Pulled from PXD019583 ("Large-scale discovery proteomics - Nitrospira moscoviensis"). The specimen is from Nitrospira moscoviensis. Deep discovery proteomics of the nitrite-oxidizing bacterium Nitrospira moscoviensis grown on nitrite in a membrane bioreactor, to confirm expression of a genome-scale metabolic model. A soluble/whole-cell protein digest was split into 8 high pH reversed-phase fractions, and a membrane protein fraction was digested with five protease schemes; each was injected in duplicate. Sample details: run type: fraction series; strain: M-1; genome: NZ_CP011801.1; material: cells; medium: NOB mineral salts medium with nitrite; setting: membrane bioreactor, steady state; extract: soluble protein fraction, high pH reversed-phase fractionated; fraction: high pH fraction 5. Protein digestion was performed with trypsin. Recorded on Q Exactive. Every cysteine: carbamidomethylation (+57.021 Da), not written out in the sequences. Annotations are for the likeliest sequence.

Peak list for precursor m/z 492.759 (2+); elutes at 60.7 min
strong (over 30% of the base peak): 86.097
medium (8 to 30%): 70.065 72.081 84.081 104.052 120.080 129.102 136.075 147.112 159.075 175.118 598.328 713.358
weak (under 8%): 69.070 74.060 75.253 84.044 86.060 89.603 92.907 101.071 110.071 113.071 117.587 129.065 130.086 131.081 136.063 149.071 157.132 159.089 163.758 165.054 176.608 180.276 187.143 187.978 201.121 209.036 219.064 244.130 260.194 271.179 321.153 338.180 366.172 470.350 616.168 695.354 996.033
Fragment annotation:
ion	m/z
y1	175.118
y2	338.180
y4	598.328
y5	713.358
b2	159.075
y2-NH3	321.153
a2	131.081
imm(T)	74.060
imm(L/I)	86.097
imm(F)	120.080
imm(Y)	136.075
Ranked matches:
#1 GTIDFLYR (99%)
Calculated mass: 983.5076 Da; Share of listed intensity explained: 48%; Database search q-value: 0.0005; Source protein: Trehalose synthase (treT, A0A0K2GH21); Position in protein: 15-22; Organism: Nitrospira moscoviensis; Residues the ladder does not order: G1-T2, F5-L6